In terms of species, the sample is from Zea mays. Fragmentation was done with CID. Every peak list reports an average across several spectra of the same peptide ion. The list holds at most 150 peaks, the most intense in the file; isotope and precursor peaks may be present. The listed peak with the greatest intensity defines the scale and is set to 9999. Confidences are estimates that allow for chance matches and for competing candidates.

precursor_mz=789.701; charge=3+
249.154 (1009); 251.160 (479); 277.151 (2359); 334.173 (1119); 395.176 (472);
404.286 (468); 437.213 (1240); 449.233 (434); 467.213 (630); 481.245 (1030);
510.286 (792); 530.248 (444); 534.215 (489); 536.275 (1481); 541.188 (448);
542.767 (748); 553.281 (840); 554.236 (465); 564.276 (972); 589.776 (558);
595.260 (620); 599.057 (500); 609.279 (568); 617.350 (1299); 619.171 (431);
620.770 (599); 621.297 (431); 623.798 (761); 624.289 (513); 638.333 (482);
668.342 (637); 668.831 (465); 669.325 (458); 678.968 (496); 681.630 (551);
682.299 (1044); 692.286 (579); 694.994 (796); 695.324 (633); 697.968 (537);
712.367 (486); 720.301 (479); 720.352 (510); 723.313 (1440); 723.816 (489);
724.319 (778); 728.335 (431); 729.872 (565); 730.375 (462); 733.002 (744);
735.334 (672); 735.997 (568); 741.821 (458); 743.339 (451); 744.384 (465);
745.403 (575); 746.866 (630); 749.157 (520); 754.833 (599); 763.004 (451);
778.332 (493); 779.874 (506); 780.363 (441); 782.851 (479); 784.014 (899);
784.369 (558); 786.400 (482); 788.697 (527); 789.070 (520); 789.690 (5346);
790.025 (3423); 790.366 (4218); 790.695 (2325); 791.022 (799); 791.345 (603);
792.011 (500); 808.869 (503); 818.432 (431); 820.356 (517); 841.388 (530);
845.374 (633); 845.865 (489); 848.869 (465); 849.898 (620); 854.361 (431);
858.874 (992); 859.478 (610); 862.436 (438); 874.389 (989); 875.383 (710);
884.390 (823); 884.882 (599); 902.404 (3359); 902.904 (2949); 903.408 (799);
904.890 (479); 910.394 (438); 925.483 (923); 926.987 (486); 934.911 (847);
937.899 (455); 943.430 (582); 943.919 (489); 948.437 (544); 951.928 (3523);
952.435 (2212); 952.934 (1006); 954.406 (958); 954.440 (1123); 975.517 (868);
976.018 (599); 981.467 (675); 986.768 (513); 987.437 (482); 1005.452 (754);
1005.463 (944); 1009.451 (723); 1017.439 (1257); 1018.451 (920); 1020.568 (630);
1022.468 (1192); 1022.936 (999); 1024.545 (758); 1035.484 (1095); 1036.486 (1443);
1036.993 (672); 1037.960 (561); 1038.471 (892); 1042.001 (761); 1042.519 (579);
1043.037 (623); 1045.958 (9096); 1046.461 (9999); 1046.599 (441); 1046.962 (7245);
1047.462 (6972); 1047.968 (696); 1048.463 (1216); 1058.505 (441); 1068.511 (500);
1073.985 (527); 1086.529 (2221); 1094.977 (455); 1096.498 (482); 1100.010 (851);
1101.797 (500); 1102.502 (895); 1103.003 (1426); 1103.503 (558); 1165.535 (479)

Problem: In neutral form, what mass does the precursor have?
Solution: 2366.081 Da, the result of (m/z minus 1.00728) times 3.

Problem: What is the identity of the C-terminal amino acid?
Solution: Phenylalanine, symbol F.

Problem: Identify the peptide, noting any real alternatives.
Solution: YLGMVNMIGTHFEENHVATGF
Reliability: confident

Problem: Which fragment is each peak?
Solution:
ion	m/z
a2	249.154
b2	277.151
b3	334.173
y4	395.176
a5	536.275
b5	564.276
b11^2	609.279
y13^2	723.313
y13^2 13C	723.816
y13^2 13C2	724.319
y7-17	728.335
y20^3	735.334
precursor-17^3	784.014
precursor^3	789.690
precursor^3 13C	790.025
precursor^3 13C2	790.366
precursor^3 13C3	790.695
b7-18	791.345
y15^2	845.374
y15^2 13C	845.865
y8	874.389
y8 13C	875.383
y16^2	902.404
y16^2 13C	902.904
y16^2 13C2	903.408
y17-17^2	943.430
y17-17^2 13C	943.919
y17^2	951.928
y17^2 13C	952.435
y17^2 13C2	952.934
y18^2	1017.439
b18^2	1022.468
y19^2	1045.958
y19^2 13C	1046.461
y19^2 13C2	1046.962
y19^2 13C3	1047.462
y20^2	1102.502
y20^2 13C	1103.003
y20^2 13C2	1103.503